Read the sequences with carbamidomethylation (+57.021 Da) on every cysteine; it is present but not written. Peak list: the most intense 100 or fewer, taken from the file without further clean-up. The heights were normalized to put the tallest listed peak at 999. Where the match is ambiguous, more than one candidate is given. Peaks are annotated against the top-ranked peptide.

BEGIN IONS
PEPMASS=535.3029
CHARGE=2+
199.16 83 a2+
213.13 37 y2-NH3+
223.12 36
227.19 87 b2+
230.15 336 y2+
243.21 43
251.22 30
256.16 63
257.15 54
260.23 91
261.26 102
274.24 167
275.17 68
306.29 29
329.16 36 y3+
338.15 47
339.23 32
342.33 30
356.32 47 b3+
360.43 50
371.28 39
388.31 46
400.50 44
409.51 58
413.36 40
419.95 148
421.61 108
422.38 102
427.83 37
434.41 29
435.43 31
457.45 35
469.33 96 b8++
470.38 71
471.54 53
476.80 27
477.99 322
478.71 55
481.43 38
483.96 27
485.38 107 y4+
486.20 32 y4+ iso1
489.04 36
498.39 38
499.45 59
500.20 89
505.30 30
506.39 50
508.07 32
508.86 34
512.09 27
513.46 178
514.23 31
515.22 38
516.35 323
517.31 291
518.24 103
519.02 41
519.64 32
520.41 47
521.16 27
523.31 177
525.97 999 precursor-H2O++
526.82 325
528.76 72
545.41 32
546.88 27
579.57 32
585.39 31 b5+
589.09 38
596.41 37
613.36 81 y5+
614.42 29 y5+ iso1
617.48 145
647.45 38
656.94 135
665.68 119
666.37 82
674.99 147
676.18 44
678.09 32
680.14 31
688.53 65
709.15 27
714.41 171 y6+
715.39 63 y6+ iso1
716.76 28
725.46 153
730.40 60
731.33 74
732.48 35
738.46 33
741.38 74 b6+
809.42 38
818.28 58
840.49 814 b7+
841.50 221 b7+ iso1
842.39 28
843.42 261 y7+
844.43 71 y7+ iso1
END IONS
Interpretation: ILETQRVPN
Est. probability: 0.99
PTMs: none
Elemental formula: C46H80N14O15
Calculated mass: 1068.5928 Da
Mass error: -1.4 ppm
Bond coverage: 7 of 8
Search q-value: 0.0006
Species: Magallana gigas
Observed mass: 1068.591 Da

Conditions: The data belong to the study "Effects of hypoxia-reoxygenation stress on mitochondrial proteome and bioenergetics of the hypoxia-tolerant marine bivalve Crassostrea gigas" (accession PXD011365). Origin (species): Magallana gigas. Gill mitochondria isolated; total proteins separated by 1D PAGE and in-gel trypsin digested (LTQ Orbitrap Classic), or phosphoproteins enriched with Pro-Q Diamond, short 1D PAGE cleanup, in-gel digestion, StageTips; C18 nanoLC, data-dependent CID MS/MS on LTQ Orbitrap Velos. Conditions of this sample: material: gill mitochondria; extract: phosphoprotein-enriched mitochondrial proteins. Digestion of the proteins employed trypsin. Low-resolution MS/MS; allow 0.5 m/z on fragment masses.